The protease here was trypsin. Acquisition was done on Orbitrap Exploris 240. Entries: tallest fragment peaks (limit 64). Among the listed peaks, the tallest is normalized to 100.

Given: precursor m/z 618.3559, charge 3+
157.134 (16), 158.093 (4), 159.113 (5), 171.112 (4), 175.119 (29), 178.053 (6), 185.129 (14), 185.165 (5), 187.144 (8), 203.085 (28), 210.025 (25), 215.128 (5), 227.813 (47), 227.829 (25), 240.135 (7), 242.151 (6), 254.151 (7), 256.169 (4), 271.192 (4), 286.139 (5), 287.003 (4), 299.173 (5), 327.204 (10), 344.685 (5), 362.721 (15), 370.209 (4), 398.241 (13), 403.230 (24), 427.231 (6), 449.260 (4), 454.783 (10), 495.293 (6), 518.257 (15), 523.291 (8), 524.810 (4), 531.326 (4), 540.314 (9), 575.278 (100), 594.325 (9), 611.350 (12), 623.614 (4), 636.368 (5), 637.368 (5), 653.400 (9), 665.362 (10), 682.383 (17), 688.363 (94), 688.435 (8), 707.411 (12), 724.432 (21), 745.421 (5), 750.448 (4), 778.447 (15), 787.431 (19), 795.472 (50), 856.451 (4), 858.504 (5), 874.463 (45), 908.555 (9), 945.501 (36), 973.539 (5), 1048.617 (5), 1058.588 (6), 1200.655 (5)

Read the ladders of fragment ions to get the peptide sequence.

A precursor at m/z 618.3559 with charge 3+ means a neutral mass of 1852.046 Da.

From the C-terminus, the y series, with water plus one proton (19.018) as its origin:
y1 175.119: +156.101 = R
y3 403.230: +228.111 = a gap (could be D + L/I, or E + V, or M + P, in either order)
y4 518.257: +115.027 = D
y5 575.278: +57.021 = G
y6 688.363: +113.085 = L/I
y7 787.431: +99.068 = V
y8 874.463: +87.032 = S
y9 945.501: +71.038 = A
y10 1058.588: +113.087 = L/I
y12 1200.655: +142.067 = maybe A + A
End of the y ladder to MH+: 652.40 = a gap of unknown composition

b ions, from the N-terminus, starting at a proton (1.007):
b2 185.129: +184.122 = a gap (could be A + L/I, in either order)
b3 242.151: +57.022 = G
b? 540.314: +298.163 = a gap of unknown composition
b? 653.400: +113.086 = L/I
b? 724.432: +71.032 = A
b? 795.472: +71.040 = A
b? 908.555: +113.083 = L/I

From these steps alone: [gap 184.122]G[gap 298.163]LAALASVLGD[gap 228.111]R. Leu and Ile weigh the same, so both are written L.

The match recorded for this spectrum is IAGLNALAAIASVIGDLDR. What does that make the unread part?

- IA: calculated 184.121, observed 184.122
- LNA: calculated 298.164, observed 298.163
- LD: calculated 228.111, observed 228.111
The whole peptide comes to 1852.042 Da, against 1852.046 measured.

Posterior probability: 99%
Annotated peaks: 575.278 -> y5; 688.363 -> y6; 795.472 -> b9; 874.463 -> y8; 945.501 -> y9; 175.119 -> y1; 403.230 -> y3; 724.432 -> b8; 787.431 -> y7; 157.134 -> a2; 518.257 -> y4; 778.447 -> b9-NH3; 185.129 -> b2; 707.411 -> b8-NH3; 327.204 -> int(ALAA); 540.314 -> b6; 908.555 -> b10; 653.400 -> b7; 523.291 -> b6-NH3; 1058.588 -> y10; 242.151 -> b3; 286.139 -> int(IGD); 1048.617 -> b12-H2O; 344.685 -> y6^2+; 299.173 -> int(LNA); 1200.655 -> y12; 636.368 -> b7-NH3; 171.112 -> int(GL); 370.209 -> int(NALA); 158.093 -> y1-NH3; 856.451 -> y8-H2O